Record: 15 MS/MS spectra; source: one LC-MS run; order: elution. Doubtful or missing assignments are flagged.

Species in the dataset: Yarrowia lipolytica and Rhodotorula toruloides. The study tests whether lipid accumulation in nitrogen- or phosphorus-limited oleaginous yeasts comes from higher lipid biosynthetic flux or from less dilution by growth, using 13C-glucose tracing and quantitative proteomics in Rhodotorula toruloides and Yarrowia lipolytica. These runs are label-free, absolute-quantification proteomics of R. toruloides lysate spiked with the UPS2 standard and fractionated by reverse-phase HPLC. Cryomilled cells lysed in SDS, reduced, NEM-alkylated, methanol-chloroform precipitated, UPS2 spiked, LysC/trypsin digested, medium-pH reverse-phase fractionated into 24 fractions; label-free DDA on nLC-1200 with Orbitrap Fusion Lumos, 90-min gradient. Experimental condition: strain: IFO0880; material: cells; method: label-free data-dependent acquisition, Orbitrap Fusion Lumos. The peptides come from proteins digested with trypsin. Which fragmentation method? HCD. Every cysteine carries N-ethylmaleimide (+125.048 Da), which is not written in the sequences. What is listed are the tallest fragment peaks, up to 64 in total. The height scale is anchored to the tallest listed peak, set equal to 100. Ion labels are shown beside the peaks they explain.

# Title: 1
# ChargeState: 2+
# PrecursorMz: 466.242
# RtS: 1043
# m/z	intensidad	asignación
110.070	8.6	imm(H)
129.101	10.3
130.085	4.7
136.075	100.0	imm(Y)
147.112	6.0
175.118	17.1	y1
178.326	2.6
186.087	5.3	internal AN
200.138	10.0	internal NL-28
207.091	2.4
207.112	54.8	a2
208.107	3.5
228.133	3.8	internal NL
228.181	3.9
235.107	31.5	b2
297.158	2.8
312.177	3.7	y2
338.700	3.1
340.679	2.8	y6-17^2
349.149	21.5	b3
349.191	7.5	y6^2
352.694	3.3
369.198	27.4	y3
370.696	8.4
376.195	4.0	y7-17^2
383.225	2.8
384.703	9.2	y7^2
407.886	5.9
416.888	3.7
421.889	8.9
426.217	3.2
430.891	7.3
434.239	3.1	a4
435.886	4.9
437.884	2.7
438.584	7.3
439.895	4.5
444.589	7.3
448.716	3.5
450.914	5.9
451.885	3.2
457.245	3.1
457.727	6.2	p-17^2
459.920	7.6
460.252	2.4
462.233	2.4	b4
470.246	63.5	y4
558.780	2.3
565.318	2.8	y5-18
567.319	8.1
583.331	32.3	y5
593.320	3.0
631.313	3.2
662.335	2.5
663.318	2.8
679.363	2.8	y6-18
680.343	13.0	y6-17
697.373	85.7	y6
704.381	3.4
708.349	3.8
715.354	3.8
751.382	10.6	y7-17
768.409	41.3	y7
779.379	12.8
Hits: {"YANLTGHR": "98%"}
Elemental formula: C40H62N14O12
Backbone bonds with an ion: 7 of 7
Order taken from the database: none

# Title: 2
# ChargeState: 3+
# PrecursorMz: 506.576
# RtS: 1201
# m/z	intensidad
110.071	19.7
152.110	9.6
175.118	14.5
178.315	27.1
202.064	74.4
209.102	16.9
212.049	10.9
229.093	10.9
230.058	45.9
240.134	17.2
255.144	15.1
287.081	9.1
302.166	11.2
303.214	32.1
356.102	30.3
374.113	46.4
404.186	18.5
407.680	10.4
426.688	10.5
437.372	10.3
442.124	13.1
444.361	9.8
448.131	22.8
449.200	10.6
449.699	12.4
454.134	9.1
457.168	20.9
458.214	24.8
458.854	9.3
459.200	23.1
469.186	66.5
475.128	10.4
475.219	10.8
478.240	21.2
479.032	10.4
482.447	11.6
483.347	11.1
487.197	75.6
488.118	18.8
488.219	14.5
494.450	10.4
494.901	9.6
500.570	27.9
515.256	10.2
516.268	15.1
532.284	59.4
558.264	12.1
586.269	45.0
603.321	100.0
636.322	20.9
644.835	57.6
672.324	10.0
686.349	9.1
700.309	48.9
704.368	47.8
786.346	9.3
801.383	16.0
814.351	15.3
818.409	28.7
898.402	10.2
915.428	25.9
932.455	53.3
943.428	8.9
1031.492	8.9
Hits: no reliable match

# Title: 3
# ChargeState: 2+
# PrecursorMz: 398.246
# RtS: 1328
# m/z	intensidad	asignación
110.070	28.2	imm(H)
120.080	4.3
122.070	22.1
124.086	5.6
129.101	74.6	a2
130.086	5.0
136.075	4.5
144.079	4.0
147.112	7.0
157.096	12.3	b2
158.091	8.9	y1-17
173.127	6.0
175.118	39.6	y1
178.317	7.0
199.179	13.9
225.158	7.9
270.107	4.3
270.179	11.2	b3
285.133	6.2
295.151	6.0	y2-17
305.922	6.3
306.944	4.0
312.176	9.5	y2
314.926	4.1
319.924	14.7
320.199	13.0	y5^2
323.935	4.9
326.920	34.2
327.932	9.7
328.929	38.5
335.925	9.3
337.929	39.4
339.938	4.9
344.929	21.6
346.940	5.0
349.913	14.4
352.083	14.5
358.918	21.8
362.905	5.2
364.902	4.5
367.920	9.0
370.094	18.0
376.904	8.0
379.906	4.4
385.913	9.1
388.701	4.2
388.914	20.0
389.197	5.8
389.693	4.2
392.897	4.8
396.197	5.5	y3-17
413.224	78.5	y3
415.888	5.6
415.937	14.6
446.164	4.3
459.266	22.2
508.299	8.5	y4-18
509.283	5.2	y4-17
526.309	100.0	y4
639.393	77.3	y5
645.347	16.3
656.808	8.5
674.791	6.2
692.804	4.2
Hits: {"GVILTHR": "85%"}
Elemental formula: C35H62N12O9
Backbone bonds with an ion: 5 of 6
Order taken from the database: G1-V2

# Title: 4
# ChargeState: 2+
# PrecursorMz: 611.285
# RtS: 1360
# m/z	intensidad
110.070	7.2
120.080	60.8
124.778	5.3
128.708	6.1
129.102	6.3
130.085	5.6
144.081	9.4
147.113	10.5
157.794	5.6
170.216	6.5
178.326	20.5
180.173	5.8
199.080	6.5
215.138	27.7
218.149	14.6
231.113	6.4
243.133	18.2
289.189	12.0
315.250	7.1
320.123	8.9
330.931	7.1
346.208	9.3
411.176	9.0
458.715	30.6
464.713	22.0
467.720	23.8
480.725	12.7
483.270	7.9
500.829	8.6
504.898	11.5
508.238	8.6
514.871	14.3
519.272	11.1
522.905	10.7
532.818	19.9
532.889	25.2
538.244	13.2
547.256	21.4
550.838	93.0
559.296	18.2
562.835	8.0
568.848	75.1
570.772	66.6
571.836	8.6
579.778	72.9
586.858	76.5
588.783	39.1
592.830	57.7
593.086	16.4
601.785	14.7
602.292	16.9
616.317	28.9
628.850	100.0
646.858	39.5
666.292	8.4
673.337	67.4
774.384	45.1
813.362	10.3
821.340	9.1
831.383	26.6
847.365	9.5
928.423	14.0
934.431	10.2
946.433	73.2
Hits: none found

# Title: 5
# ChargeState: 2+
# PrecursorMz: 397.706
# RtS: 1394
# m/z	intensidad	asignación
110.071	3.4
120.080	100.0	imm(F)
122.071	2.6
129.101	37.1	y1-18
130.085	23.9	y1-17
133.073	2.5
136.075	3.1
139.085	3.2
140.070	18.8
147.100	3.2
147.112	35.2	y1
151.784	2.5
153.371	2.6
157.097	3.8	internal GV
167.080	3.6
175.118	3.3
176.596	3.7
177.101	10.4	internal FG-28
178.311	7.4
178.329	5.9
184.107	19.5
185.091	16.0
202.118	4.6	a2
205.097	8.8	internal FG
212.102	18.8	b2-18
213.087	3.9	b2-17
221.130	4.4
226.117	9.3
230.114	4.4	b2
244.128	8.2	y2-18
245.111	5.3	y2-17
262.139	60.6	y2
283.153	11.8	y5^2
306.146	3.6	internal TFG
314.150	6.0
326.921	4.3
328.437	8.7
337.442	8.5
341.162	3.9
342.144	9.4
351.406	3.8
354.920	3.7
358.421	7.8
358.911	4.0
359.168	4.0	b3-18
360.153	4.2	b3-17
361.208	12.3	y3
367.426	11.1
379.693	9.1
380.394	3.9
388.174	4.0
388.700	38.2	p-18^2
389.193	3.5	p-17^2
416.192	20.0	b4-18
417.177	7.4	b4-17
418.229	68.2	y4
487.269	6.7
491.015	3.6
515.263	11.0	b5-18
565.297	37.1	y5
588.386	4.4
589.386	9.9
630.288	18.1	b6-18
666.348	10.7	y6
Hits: {"QTFGVDK": "98%"}
Elemental formula: C35H55N9O12
Backbone bonds with an ion: 6 of 6
Order taken from the database: none

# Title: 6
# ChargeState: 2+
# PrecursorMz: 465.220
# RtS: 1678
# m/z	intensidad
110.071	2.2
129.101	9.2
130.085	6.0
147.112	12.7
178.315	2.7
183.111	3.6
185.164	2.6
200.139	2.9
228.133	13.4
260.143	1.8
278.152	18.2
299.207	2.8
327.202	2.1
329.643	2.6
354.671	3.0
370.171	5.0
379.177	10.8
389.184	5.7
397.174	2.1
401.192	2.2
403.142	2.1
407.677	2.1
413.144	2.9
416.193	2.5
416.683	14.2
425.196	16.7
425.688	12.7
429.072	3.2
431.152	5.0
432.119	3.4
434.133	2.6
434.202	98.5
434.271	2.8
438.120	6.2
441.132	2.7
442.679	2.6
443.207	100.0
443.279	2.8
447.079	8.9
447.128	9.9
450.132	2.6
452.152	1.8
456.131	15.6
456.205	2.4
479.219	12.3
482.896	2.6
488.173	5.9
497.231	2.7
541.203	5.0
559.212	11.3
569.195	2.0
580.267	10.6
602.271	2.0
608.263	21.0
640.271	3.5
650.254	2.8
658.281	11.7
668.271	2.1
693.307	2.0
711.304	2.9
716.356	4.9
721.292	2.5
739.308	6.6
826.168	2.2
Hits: unassigned

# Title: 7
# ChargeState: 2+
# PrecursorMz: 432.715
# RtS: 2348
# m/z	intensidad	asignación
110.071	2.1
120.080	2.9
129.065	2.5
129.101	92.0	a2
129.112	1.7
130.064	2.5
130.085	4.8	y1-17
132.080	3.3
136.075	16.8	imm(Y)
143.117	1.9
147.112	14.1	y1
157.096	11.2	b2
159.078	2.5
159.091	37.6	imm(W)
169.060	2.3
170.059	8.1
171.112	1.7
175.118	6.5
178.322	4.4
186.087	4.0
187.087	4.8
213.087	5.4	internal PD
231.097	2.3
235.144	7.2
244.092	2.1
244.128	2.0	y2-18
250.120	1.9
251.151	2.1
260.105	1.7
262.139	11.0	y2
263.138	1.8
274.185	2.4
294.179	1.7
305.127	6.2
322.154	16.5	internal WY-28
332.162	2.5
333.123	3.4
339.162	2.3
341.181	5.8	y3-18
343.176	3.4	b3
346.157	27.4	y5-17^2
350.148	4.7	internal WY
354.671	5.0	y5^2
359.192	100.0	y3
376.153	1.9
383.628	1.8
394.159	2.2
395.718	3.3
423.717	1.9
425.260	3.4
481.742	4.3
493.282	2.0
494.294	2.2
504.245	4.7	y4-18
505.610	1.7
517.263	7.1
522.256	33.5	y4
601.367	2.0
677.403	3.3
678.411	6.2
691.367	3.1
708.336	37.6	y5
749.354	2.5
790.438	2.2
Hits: {"GVWYPDK": "85%"}
Elemental formula: C42H57N9O11
Backbone bonds with an ion: 5 of 6
Order taken from the database: G1-V2

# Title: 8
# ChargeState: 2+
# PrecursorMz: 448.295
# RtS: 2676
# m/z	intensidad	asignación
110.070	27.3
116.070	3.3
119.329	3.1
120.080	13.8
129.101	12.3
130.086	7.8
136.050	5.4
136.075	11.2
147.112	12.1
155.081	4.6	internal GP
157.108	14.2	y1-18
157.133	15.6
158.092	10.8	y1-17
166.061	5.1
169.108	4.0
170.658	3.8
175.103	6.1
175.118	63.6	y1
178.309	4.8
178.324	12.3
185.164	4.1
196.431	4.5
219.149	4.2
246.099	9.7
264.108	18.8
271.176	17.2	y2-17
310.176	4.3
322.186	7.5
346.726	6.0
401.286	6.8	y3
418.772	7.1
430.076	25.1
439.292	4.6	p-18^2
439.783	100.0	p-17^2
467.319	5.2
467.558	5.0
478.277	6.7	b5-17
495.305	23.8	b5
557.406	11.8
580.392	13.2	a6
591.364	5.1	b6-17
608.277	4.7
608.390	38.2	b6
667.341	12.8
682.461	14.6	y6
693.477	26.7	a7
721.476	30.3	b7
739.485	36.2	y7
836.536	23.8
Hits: {"RGPLAILR": "80%"}

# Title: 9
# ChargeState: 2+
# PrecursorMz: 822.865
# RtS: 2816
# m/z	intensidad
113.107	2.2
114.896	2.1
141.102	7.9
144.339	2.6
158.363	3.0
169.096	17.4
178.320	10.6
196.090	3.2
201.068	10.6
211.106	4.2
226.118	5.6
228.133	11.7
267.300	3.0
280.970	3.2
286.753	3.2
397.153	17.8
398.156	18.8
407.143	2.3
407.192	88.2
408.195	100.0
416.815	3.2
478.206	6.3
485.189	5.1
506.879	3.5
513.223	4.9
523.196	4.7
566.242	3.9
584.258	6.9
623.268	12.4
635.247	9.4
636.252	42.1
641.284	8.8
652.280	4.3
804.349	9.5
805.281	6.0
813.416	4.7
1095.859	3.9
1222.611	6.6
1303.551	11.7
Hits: none found

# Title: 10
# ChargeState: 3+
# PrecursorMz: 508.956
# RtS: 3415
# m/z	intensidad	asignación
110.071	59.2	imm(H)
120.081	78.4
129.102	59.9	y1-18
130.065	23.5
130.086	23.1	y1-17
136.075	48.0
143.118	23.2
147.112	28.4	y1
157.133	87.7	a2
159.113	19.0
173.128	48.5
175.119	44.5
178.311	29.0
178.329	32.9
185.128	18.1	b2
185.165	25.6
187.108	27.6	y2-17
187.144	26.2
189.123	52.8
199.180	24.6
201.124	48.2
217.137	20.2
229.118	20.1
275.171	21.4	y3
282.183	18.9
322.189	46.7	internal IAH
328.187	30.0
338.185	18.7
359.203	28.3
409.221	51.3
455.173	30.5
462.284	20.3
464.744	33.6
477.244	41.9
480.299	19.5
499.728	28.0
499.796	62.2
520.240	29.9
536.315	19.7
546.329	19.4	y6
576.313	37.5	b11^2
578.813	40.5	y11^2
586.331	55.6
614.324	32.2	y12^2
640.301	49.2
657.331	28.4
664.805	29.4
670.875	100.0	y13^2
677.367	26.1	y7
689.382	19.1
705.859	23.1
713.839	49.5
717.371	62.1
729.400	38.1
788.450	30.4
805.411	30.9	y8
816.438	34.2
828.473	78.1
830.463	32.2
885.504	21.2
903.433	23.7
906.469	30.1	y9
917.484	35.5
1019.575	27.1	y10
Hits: {"AIIAHLTQMTAVAGK": "99%"}
Elemental formula: C67H117N19O19S
Backbone bonds with an ion: 11 of 14
Order taken from the database: A1-I2, T10-A11, A13-G14

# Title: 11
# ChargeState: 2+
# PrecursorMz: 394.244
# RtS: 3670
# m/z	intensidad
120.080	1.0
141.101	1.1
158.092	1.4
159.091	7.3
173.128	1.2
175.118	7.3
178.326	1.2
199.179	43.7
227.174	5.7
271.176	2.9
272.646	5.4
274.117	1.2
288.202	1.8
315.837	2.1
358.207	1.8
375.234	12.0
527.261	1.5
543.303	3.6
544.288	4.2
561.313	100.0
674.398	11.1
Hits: unassigned

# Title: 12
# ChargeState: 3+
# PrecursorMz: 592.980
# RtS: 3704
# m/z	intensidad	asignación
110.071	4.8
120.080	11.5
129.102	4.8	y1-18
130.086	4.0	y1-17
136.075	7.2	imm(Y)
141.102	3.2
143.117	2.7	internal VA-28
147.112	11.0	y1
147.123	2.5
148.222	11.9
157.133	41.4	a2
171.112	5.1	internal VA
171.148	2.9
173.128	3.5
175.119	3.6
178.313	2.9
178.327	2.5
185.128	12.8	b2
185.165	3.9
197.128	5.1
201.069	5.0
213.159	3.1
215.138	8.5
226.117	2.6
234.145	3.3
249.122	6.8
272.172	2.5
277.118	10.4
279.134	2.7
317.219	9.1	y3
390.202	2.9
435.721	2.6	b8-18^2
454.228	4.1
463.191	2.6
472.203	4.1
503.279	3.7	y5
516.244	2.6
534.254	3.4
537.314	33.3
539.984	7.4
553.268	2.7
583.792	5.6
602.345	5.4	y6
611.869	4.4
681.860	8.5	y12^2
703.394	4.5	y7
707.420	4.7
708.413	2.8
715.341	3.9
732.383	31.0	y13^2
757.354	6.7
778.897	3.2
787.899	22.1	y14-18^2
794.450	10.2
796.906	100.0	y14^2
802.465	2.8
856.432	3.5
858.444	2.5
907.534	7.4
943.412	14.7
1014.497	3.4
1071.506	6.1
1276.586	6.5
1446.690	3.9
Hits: {"AIETYRGPWTVADGLK": "99%"}
Elemental formula: C81H125N21O24
Backbone bonds with an ion: 8 of 15
Order taken from the database: A1-I2, Y5-W9, A12-D13, G14-L15

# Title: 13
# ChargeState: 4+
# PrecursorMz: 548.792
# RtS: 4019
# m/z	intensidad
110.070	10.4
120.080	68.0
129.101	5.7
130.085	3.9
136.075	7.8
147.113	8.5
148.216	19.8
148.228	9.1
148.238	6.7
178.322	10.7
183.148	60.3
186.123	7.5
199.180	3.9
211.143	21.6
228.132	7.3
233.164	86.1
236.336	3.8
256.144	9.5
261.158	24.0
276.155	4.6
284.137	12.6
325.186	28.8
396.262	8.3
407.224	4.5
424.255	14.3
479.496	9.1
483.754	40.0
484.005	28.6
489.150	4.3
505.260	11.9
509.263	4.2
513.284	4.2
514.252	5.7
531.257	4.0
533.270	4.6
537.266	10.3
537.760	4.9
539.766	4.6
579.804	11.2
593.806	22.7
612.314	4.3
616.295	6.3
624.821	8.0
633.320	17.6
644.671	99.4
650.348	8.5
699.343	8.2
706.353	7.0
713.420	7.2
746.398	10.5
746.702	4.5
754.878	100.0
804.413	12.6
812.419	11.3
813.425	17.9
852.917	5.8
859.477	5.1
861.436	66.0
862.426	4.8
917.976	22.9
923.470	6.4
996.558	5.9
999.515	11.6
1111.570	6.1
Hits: no reliable match

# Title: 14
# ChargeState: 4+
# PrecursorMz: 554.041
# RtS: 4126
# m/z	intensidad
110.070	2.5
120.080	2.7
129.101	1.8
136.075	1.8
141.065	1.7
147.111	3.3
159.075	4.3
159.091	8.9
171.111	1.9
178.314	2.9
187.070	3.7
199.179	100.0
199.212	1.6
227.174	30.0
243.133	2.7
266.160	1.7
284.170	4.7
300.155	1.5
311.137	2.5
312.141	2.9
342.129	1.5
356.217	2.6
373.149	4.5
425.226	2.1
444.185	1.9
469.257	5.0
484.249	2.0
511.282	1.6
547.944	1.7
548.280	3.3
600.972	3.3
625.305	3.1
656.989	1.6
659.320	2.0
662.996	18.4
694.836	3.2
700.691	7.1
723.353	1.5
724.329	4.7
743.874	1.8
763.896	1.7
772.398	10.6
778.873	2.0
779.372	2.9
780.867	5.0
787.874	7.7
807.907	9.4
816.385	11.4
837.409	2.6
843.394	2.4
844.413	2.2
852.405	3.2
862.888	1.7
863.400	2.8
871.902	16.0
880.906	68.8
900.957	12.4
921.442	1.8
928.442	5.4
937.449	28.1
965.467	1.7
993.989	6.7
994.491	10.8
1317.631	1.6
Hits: no confident match

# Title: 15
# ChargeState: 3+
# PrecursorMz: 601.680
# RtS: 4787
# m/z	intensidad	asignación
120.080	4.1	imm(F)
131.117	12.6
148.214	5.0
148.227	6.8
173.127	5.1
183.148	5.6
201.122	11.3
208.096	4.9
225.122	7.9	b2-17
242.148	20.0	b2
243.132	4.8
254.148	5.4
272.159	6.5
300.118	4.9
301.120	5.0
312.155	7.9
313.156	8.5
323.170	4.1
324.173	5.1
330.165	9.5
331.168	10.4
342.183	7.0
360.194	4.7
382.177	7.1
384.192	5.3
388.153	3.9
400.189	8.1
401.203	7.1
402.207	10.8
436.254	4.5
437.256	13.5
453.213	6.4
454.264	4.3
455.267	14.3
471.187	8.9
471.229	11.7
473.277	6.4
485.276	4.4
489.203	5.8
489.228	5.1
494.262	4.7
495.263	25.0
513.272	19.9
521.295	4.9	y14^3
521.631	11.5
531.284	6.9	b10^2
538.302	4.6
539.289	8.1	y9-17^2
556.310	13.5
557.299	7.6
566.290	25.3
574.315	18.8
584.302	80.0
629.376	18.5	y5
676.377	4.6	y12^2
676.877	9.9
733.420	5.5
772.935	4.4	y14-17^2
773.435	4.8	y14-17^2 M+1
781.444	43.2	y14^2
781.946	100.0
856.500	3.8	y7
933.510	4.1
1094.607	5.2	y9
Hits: {"LQPLSAVTHNLPPFIR": "85%"}
Elemental formula: C84H135N23O21
Backbone bonds with an ion: 6 of 15
Order taken from the database: L1-Q2, P3-L4, S5-V7, T8-H9, P12-R16